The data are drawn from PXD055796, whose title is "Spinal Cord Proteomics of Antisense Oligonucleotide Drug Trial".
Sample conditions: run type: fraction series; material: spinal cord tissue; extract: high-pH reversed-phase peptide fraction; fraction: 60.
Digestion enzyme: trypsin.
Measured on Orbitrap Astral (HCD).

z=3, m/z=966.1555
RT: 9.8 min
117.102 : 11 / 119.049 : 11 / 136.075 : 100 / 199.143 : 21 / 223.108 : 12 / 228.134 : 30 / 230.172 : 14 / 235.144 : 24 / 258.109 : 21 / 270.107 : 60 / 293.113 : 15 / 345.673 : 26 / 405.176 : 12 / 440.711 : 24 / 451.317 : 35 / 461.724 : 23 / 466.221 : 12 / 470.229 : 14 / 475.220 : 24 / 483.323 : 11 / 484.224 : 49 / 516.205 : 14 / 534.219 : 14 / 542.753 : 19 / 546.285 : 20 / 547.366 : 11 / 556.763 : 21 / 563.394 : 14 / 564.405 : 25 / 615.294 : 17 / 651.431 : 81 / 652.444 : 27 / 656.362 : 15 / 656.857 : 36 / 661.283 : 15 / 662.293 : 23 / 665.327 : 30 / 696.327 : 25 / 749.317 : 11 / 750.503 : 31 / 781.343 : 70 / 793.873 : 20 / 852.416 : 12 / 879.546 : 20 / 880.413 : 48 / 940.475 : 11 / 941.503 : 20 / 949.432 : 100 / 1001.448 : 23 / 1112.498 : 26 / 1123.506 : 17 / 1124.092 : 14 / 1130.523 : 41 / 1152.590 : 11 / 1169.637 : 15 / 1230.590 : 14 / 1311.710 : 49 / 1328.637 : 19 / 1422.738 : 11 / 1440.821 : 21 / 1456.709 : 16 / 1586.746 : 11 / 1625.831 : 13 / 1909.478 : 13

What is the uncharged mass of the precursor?
The m/z less the proton mass (1.00728), all multiplied by 3, is 2895.445 Da.

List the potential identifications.
[+304.2071]-DGSC[+57.0215]GVSYVVQEPGDYEVSIK[+304.2071]
How sure: near certain, 99%
Competing matches: none found

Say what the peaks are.
  136.075 immonium Y
  949.432 b7-H2O+
  651.431 y3+
  781.343 b5+
  270.107 int(PGD)
  1311.710 y9+
  880.413 b6+
  1130.523 b8+
  451.317 y1+
  750.503 y4+
  228.134 int(VQ)
  1112.498 b8-H2O+
  564.405 y2+
  258.109 int(QE)
  199.143 int(VV)
  546.285 b3-H2O+
  879.546 y5+
  1328.637 b10+
  1456.709 b11+
  293.113 int(YE)
  656.362 y9++
  661.283 int(PGDYEV)
  1230.590 y20-NH3++
  852.416 a6+
  1422.738 y10-H2O+

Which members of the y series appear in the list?
y1, y2, y3, y4, y5 and y9.

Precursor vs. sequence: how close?
Compared with the calculated m/z (966.1559), the error amounts to -0.4 ppm.